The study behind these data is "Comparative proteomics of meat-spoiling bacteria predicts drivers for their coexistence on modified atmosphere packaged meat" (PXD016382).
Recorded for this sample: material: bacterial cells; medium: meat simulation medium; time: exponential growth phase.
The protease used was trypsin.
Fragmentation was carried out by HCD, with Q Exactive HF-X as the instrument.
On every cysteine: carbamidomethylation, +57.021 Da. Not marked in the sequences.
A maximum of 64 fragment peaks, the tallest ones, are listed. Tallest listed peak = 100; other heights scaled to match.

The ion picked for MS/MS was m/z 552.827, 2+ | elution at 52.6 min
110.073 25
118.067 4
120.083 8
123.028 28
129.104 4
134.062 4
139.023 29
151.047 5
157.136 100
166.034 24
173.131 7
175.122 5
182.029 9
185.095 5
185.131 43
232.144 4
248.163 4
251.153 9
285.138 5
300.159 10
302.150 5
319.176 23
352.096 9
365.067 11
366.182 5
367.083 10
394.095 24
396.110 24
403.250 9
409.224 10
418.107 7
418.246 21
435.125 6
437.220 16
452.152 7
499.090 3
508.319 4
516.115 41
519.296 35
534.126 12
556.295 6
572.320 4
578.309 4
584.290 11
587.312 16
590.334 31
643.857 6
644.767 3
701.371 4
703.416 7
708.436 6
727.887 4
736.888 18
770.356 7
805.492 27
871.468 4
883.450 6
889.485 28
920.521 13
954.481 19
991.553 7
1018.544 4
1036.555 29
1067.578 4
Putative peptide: LADPSLFLTK [very strong]
Mods: none
Elemental formula: C52H85N11O15
Bond coverage: 6 of 9
Neutral mass: 1103.639 Da
Order not shown by the fragments: S5-L6, F7-L8, T9-K10
Annotation: 120.083 [imm F], 129.104 [y1-H2O+], 157.136 [a2+], 185.131 [b2+], 248.163 [y2+], 300.159 [b3+], 403.250 [y7++], 508.319 [y4+], 708.436 [y6+], 805.492 [y7+], 920.521 [y8+], 991.553 [y9+]
Probably mixed in: ALADLHFGEIATVSGR, charge 3, m/z 552.97; its peaks: 175.122 [y1+], 232.144 [y2+], 319.176 [y3+], 418.246 [y4+], 519.296 [y5+], 590.334 [y6+], 703.416 [y7+], 889.485 [y9+], 954.481 [b9+], 1036.555 [y10+]